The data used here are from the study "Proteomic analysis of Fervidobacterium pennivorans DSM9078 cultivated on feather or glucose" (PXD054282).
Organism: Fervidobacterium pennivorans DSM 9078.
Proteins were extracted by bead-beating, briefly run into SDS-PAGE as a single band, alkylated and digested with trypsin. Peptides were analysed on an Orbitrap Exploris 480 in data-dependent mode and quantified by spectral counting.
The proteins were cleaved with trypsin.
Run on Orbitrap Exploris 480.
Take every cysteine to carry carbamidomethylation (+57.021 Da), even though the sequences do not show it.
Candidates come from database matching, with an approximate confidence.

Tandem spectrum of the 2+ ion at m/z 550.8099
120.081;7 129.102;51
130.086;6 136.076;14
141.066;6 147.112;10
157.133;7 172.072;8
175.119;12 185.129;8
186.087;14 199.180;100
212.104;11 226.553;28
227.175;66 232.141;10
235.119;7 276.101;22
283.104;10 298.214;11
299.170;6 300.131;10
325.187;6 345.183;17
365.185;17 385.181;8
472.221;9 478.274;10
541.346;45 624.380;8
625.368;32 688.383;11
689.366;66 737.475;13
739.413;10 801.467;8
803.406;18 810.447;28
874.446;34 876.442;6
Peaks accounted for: y1-H2O+ = 129.102, y1-NH3+ = 130.086, y1+ = 147.112, internal-LA-CO = 157.133, internal-LA = 185.129, internal-AN = 186.087, a2+ = 199.180, internal-NP = 212.104, b2+ = 227.175, b3+ = 298.214, internal-LAN = 299.170, internal-PNI = 325.187, y6++ = 345.183, y3+ = 365.185, internal-PNIM[Oxidation] = 472.221, y4+ = 478.274, y6-CH4SO+ = 625.368, y6+ = 689.366, y7-CH4SO+ = 739.413, y7+ = 803.406, y8-CH4SO+ = 810.447, y8+ = 874.446
What it could be:
1. LLANPNIM[Oxidation]AK 99%
Modified residues: oxidation on M8
Formula: C48H85N13O14S
Cleavages seen: 6 of 9
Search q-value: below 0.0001
Protein match: Type II secretory pathway, component PulD (Ferpe_1676, H9UDZ1)
Residues: 1247-1256
Organism: Fervidobacterium pennivorans
Apparently also in the isolation window: NGQLM[Oxidation]PVIGR [z=2] - b2+ = 172.072, y1+ = 175.119, y2+ = 232.141, b3+ = 300.131, y5+ = 541.346, y6+ = 688.383, y7+ = 801.467